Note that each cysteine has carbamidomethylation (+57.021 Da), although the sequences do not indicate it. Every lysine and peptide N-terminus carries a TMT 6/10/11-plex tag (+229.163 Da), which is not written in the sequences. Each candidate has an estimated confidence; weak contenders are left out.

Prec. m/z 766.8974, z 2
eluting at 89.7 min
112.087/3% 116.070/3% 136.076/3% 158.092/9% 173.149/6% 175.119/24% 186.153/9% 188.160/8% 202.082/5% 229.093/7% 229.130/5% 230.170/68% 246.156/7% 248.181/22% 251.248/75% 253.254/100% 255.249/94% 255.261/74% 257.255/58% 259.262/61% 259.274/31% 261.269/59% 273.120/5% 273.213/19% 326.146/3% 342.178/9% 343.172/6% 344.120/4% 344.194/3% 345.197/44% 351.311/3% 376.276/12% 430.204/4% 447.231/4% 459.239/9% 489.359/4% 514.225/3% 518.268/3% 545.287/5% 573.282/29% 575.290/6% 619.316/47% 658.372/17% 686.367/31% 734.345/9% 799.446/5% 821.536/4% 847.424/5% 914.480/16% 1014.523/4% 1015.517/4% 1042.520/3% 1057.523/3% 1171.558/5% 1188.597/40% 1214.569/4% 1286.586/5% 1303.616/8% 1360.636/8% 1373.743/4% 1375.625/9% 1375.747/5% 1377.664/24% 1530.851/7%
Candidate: N[+0.9840]NNLIDTASNAR
How sure: 0.99
Modified residues: deamidation on N1
Elemental formula: C59[13C]4H106N19[15N]O24
Mass error: +0.6 ppm
Protein match: Obscurin-RhoGEF (MGAL_10B050380, A0A8B6D3Z8)
Location: 264-275
Protein's organism: Mytilus galloprovincialis
Explained peaks: 175.119 is y1 +R | 246.156 is y2 +A | 447.231 is y4 +SN | 518.268 is y5 +A | 619.316 is y6 +T | 734.345 is y7 +D | 847.424 is y8 +I | 1188.597 is y11 +NNL | 345.197 is b1 +N[+0.9840] | 459.239 is b2 +N | 573.282 is b3 +N | 686.367 is b4 +L | 799.446 is b5 +I | 914.480 is b6 +D | 1015.517 is b7 +T | 158.092 is y1-NH3 | 229.130 is y2-NH3 | 343.172 is y3-NH3 | 430.204 is y4-NH3 | 1057.523 is y10-NH3 | 545.287 is a3 | 658.372 is a4 | 273.120 is internal ASN | 342.178 is internal NNL | 112.087 is immonium R-NH3 | 230.170 is intact tag

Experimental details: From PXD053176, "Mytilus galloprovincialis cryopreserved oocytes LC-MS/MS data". Species sampled: Mytilus galloprovincialis. The sample: material: oocytes; multiplexed conditions: seawater control, DMSO 1.5 M, ethylene glycol 1.5 M, each cryoprotectant with flash freezing or monitored slow freezing; fraction: 2. The peptides result from digestion with trypsin. The peptides were measured on LTQ Orbitrap Elite.